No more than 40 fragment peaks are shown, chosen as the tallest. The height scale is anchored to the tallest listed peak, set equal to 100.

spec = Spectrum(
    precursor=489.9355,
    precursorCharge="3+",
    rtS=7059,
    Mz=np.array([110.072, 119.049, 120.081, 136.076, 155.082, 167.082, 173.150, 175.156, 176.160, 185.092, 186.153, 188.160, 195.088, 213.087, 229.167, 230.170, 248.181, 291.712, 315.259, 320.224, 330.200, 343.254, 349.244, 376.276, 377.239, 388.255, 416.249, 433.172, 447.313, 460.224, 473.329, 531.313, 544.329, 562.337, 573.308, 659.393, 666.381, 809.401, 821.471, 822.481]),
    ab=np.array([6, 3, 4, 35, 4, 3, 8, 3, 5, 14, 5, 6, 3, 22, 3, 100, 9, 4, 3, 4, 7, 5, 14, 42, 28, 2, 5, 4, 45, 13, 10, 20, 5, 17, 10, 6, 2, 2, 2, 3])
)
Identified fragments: y1 +K(tmt) at 376.276 | y2 +A at 447.313 | y3 +D at 562.337 | y4 +P at 659.393 | y4(2+) at 330.200 | b1 +(tmt)-F at 377.239 | b3 +PG at 531.313 | b5 +YD at 809.401 | y3-18 at 544.329 | a1 at 349.244 | PG internal at 155.082 | DP-28 internal at 185.092 | DP internal at 213.087 | PGYD internal at 433.172 | imm(F) at 120.081 | imm(Y) at 136.076 | cleaved tag at 230.170
Potential peptides:
* (tmt)-FPGYDPDAK(tmt): 99%
Monoisotopic mass: 1466.7811 Da
Precursor mass error: +2.4 ppm
Intensity explained: 76%
Bond coverage: 6 of 8
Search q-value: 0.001
Protein: Large ribosomal subunit protein uL18 C-terminal eukaryotes domain-containing protein (EMIHUDRAFT_434648, R1D1T8)
Protein positions: 179-187
Neutral mass: 1466.785 Da
Stretches of unproven order: P2-G3, Y4-D5

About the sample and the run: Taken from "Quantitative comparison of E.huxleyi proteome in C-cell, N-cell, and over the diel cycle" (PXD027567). Sample origin: Emiliania huxleyi. Digestion enzyme: trypsin. Measured on Q Exactive HF (HCD).